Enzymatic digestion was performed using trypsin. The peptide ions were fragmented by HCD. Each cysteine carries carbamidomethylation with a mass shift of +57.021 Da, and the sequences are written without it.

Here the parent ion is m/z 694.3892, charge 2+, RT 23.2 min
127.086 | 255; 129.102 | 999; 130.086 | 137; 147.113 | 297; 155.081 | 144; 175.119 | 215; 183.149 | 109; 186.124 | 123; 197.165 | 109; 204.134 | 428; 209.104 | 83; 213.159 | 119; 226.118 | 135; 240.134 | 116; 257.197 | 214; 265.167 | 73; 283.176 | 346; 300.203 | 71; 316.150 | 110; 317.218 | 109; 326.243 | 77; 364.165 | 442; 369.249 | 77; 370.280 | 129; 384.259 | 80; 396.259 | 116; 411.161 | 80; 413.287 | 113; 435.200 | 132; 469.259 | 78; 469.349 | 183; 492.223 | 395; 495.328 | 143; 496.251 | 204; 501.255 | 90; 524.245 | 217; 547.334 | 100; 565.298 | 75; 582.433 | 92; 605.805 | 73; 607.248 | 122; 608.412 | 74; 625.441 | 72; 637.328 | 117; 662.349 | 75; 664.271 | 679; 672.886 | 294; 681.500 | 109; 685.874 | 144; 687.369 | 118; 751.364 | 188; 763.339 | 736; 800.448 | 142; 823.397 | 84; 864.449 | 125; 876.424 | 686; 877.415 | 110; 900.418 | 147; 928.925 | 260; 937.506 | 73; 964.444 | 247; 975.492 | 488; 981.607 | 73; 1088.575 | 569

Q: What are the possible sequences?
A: (+43.01)-KKLVIVGDGACGK
Probability: 0.99
Lower-ranked matches: none close

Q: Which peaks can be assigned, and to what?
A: y1-H2O (129.102); y1-NH3 (130.086); y1 (147.113); y2-H2O (186.124); y2 (204.134); int LV (213.159); b2-NH3 (283.176); b2 (300.203); int LVI (326.243); y3 (364.165); int VIVG (369.249); b3-NH3 (396.259); b3 (413.287); y4 (435.200); y5 (492.223); b4-NH3 (495.328); y6 (607.248); b5-NH3 (608.412); b5 (625.441); y7 (664.271); precursor-NH3++ (685.874); y8 (763.339); y9 (876.424); y10 (975.492); y11 (1088.575)

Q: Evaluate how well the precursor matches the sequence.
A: m/z calculated: 694.3899. Resulting error: -1.1 ppm.

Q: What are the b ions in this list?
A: b2, b3 and b5.

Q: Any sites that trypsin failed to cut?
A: missed=2; after K1 and K2.

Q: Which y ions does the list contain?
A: y1, y2, y3, y4, y5, y6, y7, y8, y9, y10 and y11.